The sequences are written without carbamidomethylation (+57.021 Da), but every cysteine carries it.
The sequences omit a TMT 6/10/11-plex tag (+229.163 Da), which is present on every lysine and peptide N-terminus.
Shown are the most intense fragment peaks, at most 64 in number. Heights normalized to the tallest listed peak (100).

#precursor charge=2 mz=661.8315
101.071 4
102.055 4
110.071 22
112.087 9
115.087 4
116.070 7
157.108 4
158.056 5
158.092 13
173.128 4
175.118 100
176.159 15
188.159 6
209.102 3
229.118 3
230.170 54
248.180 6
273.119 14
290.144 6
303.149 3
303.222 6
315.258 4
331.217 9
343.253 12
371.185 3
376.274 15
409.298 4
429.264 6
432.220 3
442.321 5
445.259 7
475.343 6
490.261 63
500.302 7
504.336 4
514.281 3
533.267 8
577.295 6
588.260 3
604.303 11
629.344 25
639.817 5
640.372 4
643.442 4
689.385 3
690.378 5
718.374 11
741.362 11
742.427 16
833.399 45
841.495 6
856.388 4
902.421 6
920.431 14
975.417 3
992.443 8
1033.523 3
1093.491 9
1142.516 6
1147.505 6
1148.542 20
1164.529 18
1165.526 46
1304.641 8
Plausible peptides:
1. TNCIDSLDR, 0.99
PTMs: only the fixed ones | Chemical formula: C50[13C]4H92N15[15N]O20S | Monoisotopic mass: 1321.6499 Da | Precursor mass error: -1.1 ppm | Share of listed intensity explained: 55% | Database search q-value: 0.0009 | Source protein: Phosphatidylinositol-3-phosphatase SAC1 (NEMVEDRAFT_v1g118891, A7SHY2) | Residues: 389-397 | Order taken from the database: C3-I4
Interpreted peaks:
101.071 4 [n/a]
102.055 4 [n/a]
110.071 22 [n/a]
112.087 9 [immonium R-NH3]
115.087 4 [n/a]
116.070 7 [n/a]
157.108 4 [y1-H2O]
158.056 5 [n/a]
158.092 13 [y1-NH3]
173.128 4 [n/a]
175.118 100 [y1]
176.159 15 [n/a]
188.159 6 [n/a]
209.102 3 [n/a]
229.118 3 [internal-ID]
230.170 54 [intact tag]
248.180 6 [n/a]
273.119 14 [y2-NH3]
290.144 6 [y2]
303.149 3 [y5^2]
303.222 6 [a1]
315.258 4 [n/a]
331.217 9 [b1]
343.253 12 [n/a]
371.185 3 [n/a]
376.274 15 [n/a]
409.298 4 [n/a]
429.264 6 [n/a]
432.220 3 [n/a]
442.321 5 [n/a]
445.259 7 [b2]
475.343 6 [n/a]
490.261 63 [y4]
500.302 7 [n/a]
504.336 4 [n/a]
514.281 3 [n/a]
533.267 8 [n/a]
577.295 6 [a3]
588.260 3 [b3-NH3]
604.303 11 [n/a]
629.344 25 [n/a]
639.817 5 [n/a]
640.372 4 [n/a]
643.442 4 [n/a]
689.385 3 [n/a]
690.378 5 [a4]
718.374 11 [b4]
741.362 11 [n/a]
742.427 16 [n/a]
833.399 45 [b5]
841.495 6 [n/a]
856.388 4 [n/a]
902.421 6 [b6-H2O]
920.431 14 [b6]
975.417 3 [y8-NH3]
992.443 8 [y8]
1033.523 3 [b7]
1093.491 9 [n/a]
1142.516 6 [n/a]
1147.505 6 [n/a]
1148.542 20 [b8]
1164.529 18 [n/a]
1165.526 46 [n/a]
1304.641 8 [n/a]

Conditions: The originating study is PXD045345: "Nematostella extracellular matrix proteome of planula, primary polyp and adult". In terms of species, the sample is from Nematostella vectensis. The sample: material: decellularized mesoglea (extracellular matrix). Digestion protease: trypsin. Acquisition instrument: Q Exactive.